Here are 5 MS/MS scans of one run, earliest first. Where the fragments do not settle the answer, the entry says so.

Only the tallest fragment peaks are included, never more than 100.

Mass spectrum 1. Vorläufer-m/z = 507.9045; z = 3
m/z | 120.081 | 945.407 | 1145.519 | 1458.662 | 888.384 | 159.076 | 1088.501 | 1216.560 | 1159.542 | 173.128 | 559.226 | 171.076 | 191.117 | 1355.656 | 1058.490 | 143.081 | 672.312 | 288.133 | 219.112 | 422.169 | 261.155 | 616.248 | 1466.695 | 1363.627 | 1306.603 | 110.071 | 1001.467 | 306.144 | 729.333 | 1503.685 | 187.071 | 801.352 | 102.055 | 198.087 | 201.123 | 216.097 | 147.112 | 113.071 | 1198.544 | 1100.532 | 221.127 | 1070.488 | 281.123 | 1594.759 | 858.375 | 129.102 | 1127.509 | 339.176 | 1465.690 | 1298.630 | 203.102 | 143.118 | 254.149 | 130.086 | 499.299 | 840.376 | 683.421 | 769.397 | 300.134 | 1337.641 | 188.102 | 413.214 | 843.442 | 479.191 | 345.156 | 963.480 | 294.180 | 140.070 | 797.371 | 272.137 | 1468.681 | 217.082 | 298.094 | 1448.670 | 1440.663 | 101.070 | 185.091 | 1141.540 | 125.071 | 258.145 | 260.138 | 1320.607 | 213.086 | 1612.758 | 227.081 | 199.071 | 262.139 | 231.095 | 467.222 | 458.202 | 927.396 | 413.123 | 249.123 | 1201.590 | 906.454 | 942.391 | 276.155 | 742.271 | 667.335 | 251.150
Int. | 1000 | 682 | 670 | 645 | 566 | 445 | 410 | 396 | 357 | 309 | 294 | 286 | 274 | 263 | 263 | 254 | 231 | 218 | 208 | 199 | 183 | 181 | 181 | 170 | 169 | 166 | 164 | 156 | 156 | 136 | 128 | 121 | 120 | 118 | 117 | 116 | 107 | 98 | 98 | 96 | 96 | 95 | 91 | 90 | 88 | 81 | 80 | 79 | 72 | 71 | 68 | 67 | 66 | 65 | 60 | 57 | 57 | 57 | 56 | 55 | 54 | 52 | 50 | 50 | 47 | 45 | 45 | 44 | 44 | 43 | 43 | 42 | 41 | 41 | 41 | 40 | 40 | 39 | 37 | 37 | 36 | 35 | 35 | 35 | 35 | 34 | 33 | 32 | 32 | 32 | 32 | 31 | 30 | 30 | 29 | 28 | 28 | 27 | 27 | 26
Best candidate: GTFASLSELH(cam)C(cam)DK [65%]; alternatively GTFASLSE(cam)LHC(cam)DK [10%]
Matched peaks, assuming the first:
147.112 y1
262.139 y2
422.169 y3
616.248 y4
729.333 y5
858.375 y6
945.407 y7
1058.490 y8
1145.519 y9
1216.560 y10
1363.627 y11
159.076 b2
306.144 b3
906.454 b9
1100.532 b10
129.102 y1-H2O
130.086 y1-NH3
927.396 y7-H2O
1127.509 y9-H2O
1198.544 y10-H2O
288.133 b3-H2O
102.055 imm. E
110.071 imm. H
120.081 imm. F

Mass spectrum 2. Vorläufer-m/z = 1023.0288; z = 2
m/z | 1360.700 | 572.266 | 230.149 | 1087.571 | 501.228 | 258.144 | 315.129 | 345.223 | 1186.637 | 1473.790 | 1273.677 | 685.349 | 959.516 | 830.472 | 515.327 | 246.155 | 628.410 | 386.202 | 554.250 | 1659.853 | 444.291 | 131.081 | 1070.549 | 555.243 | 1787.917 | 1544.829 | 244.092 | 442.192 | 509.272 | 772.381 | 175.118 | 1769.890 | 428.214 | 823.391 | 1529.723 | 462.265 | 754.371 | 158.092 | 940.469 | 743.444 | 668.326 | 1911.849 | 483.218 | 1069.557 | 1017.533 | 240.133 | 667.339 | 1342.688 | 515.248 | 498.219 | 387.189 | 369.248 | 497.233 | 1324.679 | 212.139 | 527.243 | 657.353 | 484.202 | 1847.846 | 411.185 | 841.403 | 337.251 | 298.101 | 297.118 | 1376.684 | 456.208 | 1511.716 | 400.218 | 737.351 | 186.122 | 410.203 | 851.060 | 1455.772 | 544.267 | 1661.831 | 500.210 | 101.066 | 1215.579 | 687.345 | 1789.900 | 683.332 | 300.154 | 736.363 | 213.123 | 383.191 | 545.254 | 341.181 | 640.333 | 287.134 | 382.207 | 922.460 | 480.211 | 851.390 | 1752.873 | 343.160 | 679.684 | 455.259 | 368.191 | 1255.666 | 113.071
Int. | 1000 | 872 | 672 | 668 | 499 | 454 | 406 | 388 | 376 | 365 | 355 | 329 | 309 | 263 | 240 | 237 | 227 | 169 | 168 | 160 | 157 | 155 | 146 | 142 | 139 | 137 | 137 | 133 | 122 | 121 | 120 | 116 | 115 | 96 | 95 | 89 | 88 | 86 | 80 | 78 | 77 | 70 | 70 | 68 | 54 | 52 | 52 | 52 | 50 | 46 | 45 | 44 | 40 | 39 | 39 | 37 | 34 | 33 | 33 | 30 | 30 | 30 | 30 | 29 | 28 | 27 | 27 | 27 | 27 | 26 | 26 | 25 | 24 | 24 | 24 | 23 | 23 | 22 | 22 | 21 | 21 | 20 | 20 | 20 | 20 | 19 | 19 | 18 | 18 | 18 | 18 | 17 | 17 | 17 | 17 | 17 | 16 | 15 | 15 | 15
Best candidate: no confident match

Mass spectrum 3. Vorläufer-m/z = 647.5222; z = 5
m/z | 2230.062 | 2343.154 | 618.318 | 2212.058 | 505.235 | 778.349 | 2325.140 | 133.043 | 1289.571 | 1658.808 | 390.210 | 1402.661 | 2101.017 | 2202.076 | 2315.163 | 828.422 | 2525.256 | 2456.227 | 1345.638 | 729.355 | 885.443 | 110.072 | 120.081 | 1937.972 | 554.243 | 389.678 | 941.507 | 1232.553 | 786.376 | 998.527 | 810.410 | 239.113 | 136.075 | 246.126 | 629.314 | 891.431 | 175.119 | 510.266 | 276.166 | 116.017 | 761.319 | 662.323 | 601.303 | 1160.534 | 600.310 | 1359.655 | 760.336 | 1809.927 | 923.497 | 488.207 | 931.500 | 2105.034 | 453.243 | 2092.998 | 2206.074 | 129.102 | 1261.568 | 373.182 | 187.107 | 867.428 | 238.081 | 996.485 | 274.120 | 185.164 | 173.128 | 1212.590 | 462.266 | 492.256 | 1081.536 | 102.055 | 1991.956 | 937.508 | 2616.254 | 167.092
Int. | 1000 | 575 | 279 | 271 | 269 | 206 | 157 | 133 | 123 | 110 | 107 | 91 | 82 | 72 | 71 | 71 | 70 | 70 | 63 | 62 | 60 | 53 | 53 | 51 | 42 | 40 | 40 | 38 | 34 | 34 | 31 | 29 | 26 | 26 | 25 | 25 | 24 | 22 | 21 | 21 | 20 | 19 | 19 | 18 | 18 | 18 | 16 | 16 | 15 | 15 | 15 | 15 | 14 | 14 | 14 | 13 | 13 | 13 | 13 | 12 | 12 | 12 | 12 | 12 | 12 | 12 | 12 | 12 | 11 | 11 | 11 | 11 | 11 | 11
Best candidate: HTTIFEVLPEKAD(cam)RDQYELLC(cam)LDNTR [20%]; alternatively HTTIFEVLPEKADRD(cam)QYELLC(cam)LDNTR [20%]; alternatively HTTIFEVLPEK(cam)ADRDQYELLC(cam)LDNTR [15%]; alternatively HTTIFEVLPE(cam)KADRDQYELLC(cam)LDNTR [15%]
Matched peaks, assuming the first:
175.119 y1
276.166 y2
390.210 y3
505.235 y4
618.318 y5
778.349 y6
389.678 y6^2
891.431 y7
239.113 b2
453.243 b4
600.310 b5
729.355 b6
828.422 b7
941.507 b8
1937.972 b16
2101.017 b17
2230.062 b18
2343.154 b19
2456.227 b20
2616.254 b21
373.182 y3-NH3
488.207 y4-NH3
760.336 y6-H2O
761.319 y6-NH3
810.410 b7-H2O
923.497 b8-H2O
2212.058 b18-H2O
2325.140 b19-H2O
2202.076 a18
2315.163 a19
246.126 internal-LC(cam)-CO
274.120 internal-LC(cam)
102.055 imm. E
110.072 imm. H
120.081 imm. F
133.043 imm. C(cam)
136.075 imm. Y

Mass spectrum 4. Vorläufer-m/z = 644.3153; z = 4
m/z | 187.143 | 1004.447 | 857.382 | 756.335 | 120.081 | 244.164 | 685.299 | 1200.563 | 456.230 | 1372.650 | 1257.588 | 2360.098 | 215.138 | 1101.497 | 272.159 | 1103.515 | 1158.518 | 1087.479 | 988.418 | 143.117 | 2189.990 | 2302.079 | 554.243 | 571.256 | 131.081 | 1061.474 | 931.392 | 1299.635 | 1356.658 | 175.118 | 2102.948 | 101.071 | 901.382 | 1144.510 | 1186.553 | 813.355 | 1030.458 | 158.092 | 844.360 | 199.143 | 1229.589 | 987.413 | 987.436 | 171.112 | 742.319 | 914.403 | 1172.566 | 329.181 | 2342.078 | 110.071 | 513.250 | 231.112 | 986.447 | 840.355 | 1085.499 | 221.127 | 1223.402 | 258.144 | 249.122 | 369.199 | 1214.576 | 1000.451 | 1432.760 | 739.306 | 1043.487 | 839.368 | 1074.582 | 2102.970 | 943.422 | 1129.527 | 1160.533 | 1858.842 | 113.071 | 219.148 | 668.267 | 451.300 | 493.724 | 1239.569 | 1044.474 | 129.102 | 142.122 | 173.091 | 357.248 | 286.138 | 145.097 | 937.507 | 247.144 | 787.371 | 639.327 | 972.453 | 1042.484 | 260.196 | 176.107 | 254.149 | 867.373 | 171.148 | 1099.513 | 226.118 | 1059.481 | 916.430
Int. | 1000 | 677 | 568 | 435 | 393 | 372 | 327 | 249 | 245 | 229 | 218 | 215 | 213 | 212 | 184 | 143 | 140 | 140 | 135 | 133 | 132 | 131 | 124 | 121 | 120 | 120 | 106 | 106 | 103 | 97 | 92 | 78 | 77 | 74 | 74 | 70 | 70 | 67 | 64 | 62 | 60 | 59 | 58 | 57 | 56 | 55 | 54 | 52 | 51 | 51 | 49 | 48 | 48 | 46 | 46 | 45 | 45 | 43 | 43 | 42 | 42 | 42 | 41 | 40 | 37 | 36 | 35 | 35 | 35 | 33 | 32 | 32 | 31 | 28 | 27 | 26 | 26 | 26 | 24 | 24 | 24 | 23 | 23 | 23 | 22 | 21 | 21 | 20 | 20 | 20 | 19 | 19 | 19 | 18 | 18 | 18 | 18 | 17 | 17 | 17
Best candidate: TLGISPFH(cam)EFADVVFTANDSGHR [35%]; alternatively TLGISPFHEFAD(cam)VVFTANDSGHR [20%]; alternatively TLGISPFHE(cam)FADVVFTANDSGHR [10%]
Matched peaks, assuming the first:
175.118 y1
369.199 y3
456.230 y4
571.256 y5
685.299 y6
756.335 y7
857.382 y8
1004.447 y9
1103.515 y10
1858.842 y16
2102.970 y18
2189.990 y19
2360.098 y21
787.371 y21^3
215.138 b2
272.159 b3
1372.650 b12
1200.563 b22^2
158.092 y1-NH3
668.267 y6-NH3
739.306 y7-NH3
839.368 y8-H2O
840.355 y8-NH3
986.447 y9-H2O
493.724 y9-H2O^2
1085.499 y10-H2O
2342.078 y21-H2O
254.149 b3-H2O
187.143 a2
244.164 a3
143.117 internal-LG-CO
145.097 internal-TA-CO
171.112 internal-LG
171.148 internal-VV-CO
173.091 internal-TA
199.143 internal-VV
219.148 internal-VF-CO
221.127 internal-FT-CO
231.112 internal-FT-H2O
247.144 internal-VF
249.122 internal-FT
258.144 internal-GIS
286.138 internal-ADV
110.071 imm. H
120.081 imm. F

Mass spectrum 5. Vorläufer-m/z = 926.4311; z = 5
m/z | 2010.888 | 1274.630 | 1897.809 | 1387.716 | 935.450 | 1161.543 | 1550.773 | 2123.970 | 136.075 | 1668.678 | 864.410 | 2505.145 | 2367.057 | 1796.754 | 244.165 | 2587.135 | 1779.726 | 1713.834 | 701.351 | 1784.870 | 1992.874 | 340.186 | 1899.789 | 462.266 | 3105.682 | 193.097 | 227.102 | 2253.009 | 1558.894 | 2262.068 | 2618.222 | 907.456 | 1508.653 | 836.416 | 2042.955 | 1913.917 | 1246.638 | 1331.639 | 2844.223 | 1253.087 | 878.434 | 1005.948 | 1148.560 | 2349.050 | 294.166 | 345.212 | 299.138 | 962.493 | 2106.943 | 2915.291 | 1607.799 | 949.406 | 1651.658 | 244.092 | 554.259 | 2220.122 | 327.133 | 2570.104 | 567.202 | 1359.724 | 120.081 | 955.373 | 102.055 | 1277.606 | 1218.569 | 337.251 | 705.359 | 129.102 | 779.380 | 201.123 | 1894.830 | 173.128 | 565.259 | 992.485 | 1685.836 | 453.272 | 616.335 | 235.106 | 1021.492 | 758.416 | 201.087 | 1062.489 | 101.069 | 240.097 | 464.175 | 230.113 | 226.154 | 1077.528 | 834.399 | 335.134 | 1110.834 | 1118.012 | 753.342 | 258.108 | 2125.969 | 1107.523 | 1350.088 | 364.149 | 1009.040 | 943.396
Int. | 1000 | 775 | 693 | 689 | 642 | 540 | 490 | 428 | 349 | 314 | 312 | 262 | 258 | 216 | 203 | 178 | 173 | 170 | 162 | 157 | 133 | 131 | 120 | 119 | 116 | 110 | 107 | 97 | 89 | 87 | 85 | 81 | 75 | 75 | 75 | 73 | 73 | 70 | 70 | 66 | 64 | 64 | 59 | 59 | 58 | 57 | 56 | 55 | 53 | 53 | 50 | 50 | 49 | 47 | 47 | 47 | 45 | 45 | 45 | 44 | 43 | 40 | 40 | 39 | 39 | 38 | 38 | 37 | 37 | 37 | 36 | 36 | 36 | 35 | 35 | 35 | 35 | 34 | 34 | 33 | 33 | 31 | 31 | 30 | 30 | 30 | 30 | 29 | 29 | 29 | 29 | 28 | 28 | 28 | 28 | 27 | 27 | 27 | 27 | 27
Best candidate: unidentified

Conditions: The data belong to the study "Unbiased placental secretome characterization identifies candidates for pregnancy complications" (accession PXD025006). Organism: Mus musculus. Protein digestion was performed with trypsin. Which instrument? Q Exactive.